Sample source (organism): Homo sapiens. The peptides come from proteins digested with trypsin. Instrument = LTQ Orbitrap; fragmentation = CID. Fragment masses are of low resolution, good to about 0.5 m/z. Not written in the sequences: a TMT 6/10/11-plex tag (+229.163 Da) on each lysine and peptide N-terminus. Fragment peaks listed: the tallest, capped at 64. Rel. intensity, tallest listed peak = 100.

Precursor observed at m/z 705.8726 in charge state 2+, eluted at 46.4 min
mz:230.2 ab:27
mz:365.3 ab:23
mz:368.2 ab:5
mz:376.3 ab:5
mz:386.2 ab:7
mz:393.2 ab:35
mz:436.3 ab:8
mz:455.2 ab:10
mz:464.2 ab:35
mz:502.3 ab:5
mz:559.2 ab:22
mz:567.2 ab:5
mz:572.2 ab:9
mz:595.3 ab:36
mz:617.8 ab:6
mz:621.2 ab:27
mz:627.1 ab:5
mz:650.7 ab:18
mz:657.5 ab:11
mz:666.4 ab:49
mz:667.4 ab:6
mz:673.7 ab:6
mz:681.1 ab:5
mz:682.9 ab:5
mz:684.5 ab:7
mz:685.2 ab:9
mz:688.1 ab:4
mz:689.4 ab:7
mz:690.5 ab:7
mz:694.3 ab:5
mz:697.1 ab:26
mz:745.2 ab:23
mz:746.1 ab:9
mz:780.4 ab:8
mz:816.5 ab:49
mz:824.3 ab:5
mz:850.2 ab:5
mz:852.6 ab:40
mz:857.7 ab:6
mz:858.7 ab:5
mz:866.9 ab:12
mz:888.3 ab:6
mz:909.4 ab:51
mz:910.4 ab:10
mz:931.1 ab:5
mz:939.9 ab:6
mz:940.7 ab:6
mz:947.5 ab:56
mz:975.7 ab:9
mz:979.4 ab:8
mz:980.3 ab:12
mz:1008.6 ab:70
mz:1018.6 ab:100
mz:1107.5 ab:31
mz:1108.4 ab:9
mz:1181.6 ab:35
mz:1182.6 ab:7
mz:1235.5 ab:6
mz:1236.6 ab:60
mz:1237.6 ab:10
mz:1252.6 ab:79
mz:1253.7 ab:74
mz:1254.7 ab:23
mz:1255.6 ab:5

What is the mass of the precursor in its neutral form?
Applying (m/z − 1.00728) × 2 yields 1409.731 Da.

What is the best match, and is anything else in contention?
YAMAWGVVER [firm, 99%]

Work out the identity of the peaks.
{"a1": 365.3, "y3-NH3": 386.2, "b1": 393.2, "a2": 436.3, "b2": 464.2, "y4": 502.3, "y5": 559.2, "a3": 567.2, "b3": 595.3, "b4": 666.4, "b4 isotope": 667.4, "parent-H2O++": 697.1, "y6": 745.2, "y6 isotope": 746.1, "y7": 816.5, "b5": 852.6, "b6": 909.4, "b6 isotope": 910.4, "y8": 947.5, "b7": 1008.6, "y9": 1018.6, "b8": 1107.5, "b8 isotope": 1108.4, "b9": 1236.6, "b9 isotope": 1237.6}

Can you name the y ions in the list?
y4, y5, y6, y7, y8 and y9.

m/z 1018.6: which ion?
The ion y9 gives the peak at m/z 1018.6; it corresponds to the last 9 residues (AMAWGVVER), charge 1+.

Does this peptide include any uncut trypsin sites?
Missed cleavages: none.